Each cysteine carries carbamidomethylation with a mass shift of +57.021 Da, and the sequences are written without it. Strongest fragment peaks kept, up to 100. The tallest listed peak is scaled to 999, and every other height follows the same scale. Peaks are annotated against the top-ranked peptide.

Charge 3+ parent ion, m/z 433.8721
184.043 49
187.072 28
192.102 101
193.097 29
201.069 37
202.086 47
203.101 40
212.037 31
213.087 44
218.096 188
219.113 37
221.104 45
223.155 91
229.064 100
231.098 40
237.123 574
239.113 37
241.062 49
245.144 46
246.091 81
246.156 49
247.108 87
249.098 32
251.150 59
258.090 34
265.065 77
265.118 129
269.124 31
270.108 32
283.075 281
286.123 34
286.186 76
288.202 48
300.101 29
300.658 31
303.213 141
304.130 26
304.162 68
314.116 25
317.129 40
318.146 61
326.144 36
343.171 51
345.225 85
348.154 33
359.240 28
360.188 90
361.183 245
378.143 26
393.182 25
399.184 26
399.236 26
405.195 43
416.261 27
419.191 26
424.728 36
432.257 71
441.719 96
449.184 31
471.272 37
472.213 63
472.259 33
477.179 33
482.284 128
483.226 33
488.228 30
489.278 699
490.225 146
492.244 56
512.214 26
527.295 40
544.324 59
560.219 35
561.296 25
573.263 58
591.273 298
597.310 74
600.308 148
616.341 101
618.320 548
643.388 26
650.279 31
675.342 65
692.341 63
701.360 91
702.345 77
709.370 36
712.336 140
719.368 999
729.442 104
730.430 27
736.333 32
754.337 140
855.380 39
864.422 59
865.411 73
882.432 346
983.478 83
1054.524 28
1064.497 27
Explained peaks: 303.213 = y2; 432.257 = y3; 489.278 = y4; 245.144 = y4++; 618.320 = y5; 719.368 = y6; 360.188 = y6++; 882.432 = y7; 441.719 = y7++; 983.478 = y8; 492.244 = y8++; 1054.524 = y9; 246.091 = b2; 317.129 = b3; 286.186 = y2-NH3; 471.272 = y4-H2O; 600.308 = y5-H2O; 300.658 = y5-H2O++; 701.360 = y6-H2O; 702.345 = y6-NH3; 864.422 = y7-H2O; 865.411 = y7-NH3; 229.064 = b2-NH3; 300.101 = b3-NH3; 218.096 = a2; 187.072 = int(EG); 203.101 = int(TE-CO); 213.087 = int(TE-H2O); 231.098 = int(TE); 237.123 = int(TY-CO); 247.108 = int(TY-H2O); 265.118 = int(TY); 286.123 = int(MAT-H2O); 304.130 = int(MAT); 343.171 = int(GER); 472.213 = int(EGER)
Sequence: NMATYTEGERK (confidence 99%)
Mods: none | Formula: C53H86N16O20S | Calculated monoisotopic mass: 1298.5925 Da | Mass error: +1.5 ppm | Bond coverage: 8 of 10 | Precursor neutral mass: 1298.594 Da

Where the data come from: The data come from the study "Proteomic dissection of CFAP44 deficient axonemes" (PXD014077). The biological material was derived from Leishmania mexicana MHOM/GT/2001/U1103. Recorded for this sample: strain: MHOM/GT/2001/U1103 Cas9 T7; material: flagellar skeletons (axonemes) of promastigotes; genotype: parental (Cas9 T7); extract: detergent- and salt-insoluble flagellar skeleton fraction. enzyme=trypsin. Run on Q Exactive, fragmented with HCD.